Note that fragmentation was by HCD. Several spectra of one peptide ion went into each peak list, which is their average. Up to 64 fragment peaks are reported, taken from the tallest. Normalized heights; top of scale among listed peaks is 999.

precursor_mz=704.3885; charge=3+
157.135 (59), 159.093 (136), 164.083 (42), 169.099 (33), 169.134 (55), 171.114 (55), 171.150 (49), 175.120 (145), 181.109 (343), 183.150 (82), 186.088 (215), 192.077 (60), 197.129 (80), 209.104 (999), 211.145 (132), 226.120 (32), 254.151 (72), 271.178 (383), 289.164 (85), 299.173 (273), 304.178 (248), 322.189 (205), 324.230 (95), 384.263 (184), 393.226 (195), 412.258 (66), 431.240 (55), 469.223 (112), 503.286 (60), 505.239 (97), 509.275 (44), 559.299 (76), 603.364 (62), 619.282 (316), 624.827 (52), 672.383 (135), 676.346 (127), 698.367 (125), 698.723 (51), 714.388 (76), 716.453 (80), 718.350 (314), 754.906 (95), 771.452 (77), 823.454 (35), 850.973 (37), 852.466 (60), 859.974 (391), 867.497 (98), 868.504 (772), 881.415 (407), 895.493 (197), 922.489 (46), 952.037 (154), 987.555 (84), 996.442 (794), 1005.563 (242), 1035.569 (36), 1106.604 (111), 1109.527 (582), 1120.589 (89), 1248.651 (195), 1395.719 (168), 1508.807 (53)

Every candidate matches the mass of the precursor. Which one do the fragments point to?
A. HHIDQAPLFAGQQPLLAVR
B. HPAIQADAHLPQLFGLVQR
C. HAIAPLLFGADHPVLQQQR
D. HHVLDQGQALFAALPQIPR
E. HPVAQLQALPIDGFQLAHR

The answer is C. The number of matched b and y ions is 2 for A, 2 for B, 25 for C, 2 for D and 3 for E.

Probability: 0.99
Peaks accounted for: {"AP internal": 169.099, "PV-CO internal": 169.134, "y1": 175.120, "a2": 181.109, "PL-CO internal": 183.150, "PV internal": 197.129, "b2": 209.104, "PL internal": 211.145, "b3-H2O": 304.178, "b3": 322.189, "PLL internal": 324.230, "b4": 393.226, "y3": 431.240, "y8++": 503.286, "y4": 559.299, "b6": 603.364, "y11++": 624.827, "y5": 672.383, "y12++": 698.367, "precursor-NH3+++": 698.723, "b7": 716.453, "y13++": 754.906, "y6": 771.452, "y15-H2O++": 850.973, "y15++": 859.974, "y7": 868.504, "y16++": 895.493, "y17++": 952.037, "y18++": 987.555, "y8": 1005.563, "b11": 1106.604, "y9": 1120.589, "y11": 1248.651, "y12": 1395.719, "y13": 1508.807}